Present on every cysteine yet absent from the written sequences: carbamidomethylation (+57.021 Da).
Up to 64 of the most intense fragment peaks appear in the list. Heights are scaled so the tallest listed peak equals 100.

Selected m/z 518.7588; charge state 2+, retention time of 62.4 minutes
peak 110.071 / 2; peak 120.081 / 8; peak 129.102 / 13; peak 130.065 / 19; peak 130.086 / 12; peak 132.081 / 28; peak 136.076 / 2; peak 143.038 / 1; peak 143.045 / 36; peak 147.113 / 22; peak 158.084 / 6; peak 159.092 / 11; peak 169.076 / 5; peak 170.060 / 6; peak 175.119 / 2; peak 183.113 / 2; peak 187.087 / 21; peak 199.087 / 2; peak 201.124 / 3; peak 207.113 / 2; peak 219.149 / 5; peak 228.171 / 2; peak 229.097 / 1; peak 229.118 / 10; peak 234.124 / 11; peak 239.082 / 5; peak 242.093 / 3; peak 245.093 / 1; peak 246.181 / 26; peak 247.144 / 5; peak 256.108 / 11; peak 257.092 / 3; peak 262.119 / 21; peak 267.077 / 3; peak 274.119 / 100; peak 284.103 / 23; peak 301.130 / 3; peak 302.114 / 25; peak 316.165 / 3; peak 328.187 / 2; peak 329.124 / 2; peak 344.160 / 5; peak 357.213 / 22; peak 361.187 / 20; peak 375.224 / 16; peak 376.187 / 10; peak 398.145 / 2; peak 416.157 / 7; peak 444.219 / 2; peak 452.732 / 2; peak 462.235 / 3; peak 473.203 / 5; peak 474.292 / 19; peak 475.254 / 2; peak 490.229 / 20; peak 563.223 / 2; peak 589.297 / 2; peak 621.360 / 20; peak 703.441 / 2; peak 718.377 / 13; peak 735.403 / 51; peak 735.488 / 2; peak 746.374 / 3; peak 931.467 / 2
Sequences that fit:
- DWNFVEVK (confident, 99%)
Elemental formula: C49H69N11O14
Matched intensity: 73%
Backbone bonds with an ion: 6 of 7
Measured neutral mass: 1035.503 Da
Assigned peaks: 147.113 = y1, 246.181 = y2, 375.224 = y3, 474.292 = y4, 621.360 = y5, 735.403 = y6, 302.114 = b2, 416.157 = b3, 563.223 = b4, 129.102 = y1-H2O, 130.086 = y1-NH3, 228.171 = y2-H2O, 357.213 = y3-H2O, 718.377 = y6-NH3, 452.732 = y7-NH3++, 284.103 = b2-H2O, 398.145 = b3-H2O, 274.119 = a2, 201.124 = int(VE-CO), 219.149 = int(FV-CO), 229.118 = int(VE), 234.124 = int(NF-CO), 247.144 = int(FV), 262.119 = int(NF), 301.130 = int(WN), 328.187 = int(VEV), 361.187 = int(NFV), 376.187 = int(FVE), 475.254 = int(FVEV), 490.229 = int(NFVE), 120.081 = F immonium, 159.092 = W immonium

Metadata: The proteins had been digested by trypsin. Recorded with HCD fragmentation (instrument: Orbitrap Exploris 480).